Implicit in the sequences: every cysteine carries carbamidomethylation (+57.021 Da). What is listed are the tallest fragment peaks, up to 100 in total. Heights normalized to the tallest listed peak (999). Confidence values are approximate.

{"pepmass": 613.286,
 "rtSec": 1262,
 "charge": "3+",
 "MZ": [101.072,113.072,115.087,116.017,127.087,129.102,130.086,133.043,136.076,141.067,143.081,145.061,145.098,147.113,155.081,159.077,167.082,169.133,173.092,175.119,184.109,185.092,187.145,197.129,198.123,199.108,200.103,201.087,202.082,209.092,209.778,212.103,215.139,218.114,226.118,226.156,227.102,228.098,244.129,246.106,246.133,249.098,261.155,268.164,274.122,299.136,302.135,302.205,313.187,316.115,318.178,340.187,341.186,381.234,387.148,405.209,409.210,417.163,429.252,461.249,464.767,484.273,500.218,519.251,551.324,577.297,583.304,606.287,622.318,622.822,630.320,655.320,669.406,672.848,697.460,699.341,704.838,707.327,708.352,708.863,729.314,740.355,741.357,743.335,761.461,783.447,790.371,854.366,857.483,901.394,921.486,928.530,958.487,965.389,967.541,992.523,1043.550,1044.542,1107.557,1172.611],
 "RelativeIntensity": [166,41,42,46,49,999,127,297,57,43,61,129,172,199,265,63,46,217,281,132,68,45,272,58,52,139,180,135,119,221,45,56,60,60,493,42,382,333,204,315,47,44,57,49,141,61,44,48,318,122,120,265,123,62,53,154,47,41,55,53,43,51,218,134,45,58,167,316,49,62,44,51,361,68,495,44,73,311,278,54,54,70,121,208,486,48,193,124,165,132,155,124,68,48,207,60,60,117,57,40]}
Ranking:
#1 DKPELCLQM[Oxidation]TSNSGNK - 99%
Chemical formula: C73H124N22O29S2
Theoretical neutral mass: 1836.8346 Da
Share of listed intensity explained: 41%
Bond coverage: 12 of 15
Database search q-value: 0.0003
Species: Phaeodactylum tricornutum
Order not shown by the fragments: D1-K2, E4-L5, L7-Q8
Explained peaks:
- immonium Q, 101.072
- y_1-H2O, 129.102
- y_1-NH3, 130.086
- immonium C(cam), 133.043
- y_1, 147.113
- b_2-H2O, 226.118
- b_2-NH3, 227.102
- b_2, 244.129
- y_2, 261.155
- a_3, 313.187
- y_3, 318.178
- PEL internal, 340.187
- b_3, 341.186
- y_4, 405.209
- PELC internal, 500.218
- y_5, 519.251
- b_5, 583.304
- y_6, 606.287
- y_7, 707.327
- PELCLQ internal, 741.357
- b_6, 743.335
- y_8-CH4SO, 790.371
- y_8, 854.366
- y_9-NH3, 965.389

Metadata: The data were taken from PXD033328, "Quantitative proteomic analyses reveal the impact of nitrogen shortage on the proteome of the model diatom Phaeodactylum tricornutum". This one is from Phaeodactylum tricornutum. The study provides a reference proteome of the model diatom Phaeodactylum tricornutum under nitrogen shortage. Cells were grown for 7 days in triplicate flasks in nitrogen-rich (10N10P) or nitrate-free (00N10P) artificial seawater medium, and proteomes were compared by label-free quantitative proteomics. Proteins were digested with trypsin. Precursors were fragmented using HCD; instrument: Q Exactive HF.